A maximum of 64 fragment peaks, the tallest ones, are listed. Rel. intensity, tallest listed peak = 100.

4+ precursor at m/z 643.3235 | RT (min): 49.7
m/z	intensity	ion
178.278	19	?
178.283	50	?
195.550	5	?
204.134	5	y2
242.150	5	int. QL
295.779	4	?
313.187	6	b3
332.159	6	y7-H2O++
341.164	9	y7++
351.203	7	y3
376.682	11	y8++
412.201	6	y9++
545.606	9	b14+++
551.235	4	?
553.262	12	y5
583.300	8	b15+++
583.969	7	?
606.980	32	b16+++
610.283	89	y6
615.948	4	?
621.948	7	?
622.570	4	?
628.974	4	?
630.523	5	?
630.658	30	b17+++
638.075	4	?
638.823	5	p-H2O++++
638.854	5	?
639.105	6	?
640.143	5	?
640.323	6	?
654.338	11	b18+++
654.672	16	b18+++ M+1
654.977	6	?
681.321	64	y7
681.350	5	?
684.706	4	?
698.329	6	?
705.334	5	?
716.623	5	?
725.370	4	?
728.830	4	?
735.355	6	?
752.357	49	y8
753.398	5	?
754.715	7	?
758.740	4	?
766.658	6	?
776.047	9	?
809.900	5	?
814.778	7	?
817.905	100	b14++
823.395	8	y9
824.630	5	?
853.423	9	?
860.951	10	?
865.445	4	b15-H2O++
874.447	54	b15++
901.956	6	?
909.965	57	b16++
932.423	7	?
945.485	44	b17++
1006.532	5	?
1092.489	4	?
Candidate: IAQLEEKHEQLEADIAAAGSDFGK, 90%
Modified residues: none
Monoisotopic mass: 2569.2660 Da
Bond coverage: 9 of 23
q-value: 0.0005
Source protein: Uncharacterized ABC transporter ATP-binding protein YfmR (yfmR, O06476)
Position in protein: 572-595
Precursor neutral mass: 2569.265 Da

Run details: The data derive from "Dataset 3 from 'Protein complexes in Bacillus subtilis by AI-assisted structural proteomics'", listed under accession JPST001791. Taxonomy: Bacillus subtilis subsp. subtilis str. 168. The protease here was trypsin. The instrument in this experiment was Orbitrap Fusion Lumos.